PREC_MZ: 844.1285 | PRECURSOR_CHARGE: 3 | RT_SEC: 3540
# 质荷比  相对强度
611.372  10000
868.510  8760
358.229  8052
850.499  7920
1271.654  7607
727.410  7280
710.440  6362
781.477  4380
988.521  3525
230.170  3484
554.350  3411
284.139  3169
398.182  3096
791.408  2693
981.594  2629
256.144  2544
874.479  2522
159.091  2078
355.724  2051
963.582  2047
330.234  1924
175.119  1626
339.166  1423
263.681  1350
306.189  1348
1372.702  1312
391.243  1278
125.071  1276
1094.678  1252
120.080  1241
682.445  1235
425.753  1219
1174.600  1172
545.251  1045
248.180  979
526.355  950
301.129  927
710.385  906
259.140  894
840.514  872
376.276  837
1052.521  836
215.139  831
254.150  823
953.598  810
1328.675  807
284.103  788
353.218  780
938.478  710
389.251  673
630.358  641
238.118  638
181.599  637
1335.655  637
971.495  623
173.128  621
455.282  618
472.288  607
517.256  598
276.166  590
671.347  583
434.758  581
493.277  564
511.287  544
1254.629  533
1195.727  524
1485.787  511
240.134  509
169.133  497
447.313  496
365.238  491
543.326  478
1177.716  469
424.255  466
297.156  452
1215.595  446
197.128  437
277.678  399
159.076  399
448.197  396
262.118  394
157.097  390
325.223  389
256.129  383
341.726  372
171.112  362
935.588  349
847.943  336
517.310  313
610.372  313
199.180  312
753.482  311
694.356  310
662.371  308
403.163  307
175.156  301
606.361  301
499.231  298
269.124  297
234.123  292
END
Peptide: [TMT6plex]-QPVGVASIITPWNFPSAM[Oxidation]ITR - very high, 99%
Modified residues: a TMT 6/10/11-plex tag on the N-terminus and oxidation on M18
Monoisotopic mass: 2529.3617 Da
From protein: Succinate-semialdehyde dehydrogenase, mitochondrial (Aldh5a1, P51650)
Position in protein: 181-201
Neutral mass: 2529.364 Da
Fragment annotation: 120.080 -> immonium F | 157.097 -> VG internal | 159.076 -> AS internal | 159.091 -> immonium W | 169.133 -> PV-CO internal | 171.112 -> VA internal | 175.119 -> y1 | 197.128 -> PV internal | 215.139 -> IT internal | 230.170 -> intact tag | 234.123 -> NF-CO internal | 238.118 -> PSA-H2O internal | 254.150 -> PVG internal | 256.129 -> PSA internal | 256.144 -> PW-CO internal | 259.140 -> y2-NH3 | 262.118 -> NF internal | 276.166 -> y2 | 284.139 -> PW internal | 301.129 -> WN internal | 330.234 -> a1 | 339.166 -> y6-NH3++ | 353.218 -> PVGV internal | 358.229 -> b1 | 389.251 -> y3 | 398.182 -> PWN internal | 403.163 -> PSAM[Oxidation] internal | 424.255 -> PVGVA internal | 448.197 -> WNF internal | 455.282 -> b2 | 472.288 -> y4-CH4SO | 499.231 -> TPWN internal | 511.287 -> PVGVAS internal | 526.355 -> a3 | 543.326 -> y5-CH4SO | 545.251 -> PWNF internal | 554.350 -> b3 | 611.372 -> b4 | 630.358 -> y6-CH4SO | 682.445 -> a5 | 694.356 -> y6 | 710.440 -> b5 | 727.410 -> y7-CH4SO | 753.482 -> a6 | 781.477 -> b6 | 791.408 -> y7 | 840.514 -> a7 | 850.499 -> b7-H2O | 868.510 -> b7 | 874.479 -> y8-CH4SO | 938.478 -> y8 | 953.598 -> a8 | 963.582 -> b8-H2O | 981.594 -> b8 | 988.521 -> y9-CH4SO | 1052.521 -> y9 | 1094.678 -> b9 | 1174.600 -> y10-CH4SO | 1177.716 -> b10-H2O | 1195.727 -> b10 | 1271.654 -> y11-CH4SO | 1335.655 -> y11 | 1372.702 -> y12-CH4SO | 1485.787 -> y13-CH4SO

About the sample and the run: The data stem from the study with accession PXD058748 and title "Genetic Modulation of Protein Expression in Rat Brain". The sample was prepared from Rattus norvegicus. Experimental condition: material: whole brain. The protease used was trypsin. Mass spectrometer Orbitrap Fusion, fragmentation HCD.